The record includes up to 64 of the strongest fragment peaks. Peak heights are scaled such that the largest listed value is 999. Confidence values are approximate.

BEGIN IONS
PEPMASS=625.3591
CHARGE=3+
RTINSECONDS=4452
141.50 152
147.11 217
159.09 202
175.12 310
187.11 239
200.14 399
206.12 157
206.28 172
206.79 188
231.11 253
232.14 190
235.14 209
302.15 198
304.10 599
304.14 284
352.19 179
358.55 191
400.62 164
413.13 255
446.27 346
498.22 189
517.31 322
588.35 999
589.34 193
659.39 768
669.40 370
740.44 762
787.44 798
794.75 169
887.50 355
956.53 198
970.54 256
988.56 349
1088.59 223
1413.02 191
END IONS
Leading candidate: RQISIAAFTVQAAAGTLR (99%)
Chemical formula: C82H140N26O24
Calculated mass: 1873.0534 Da
Precursor error: +1.1 ppm
Intensity explained: 51%
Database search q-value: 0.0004
Species: Bos taurus
Precursor neutral mass: 1873.055 Da
Stretches of unproven order: R1-A6, G15-L17
Fragment ions: 175.12 y_1, 446.27 y_4, 517.31 y_5, 588.35 y_6, 659.39 y_7, 669.40 b_6, 740.44 b_7, 787.44 y_8, 887.50 b_8, 970.54 b_9-H2O, 988.56 b_9

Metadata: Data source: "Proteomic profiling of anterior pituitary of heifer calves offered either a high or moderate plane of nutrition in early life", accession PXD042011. Taxon: Bos taurus. Conditions of this sample: material: anterior pituitary; treatment: high plane of nutrition; time: 21 weeks of age. Enzyme used for proteolysis: trypsin. Spectra were recorded on Q Exactive HF using HCD fragmentation.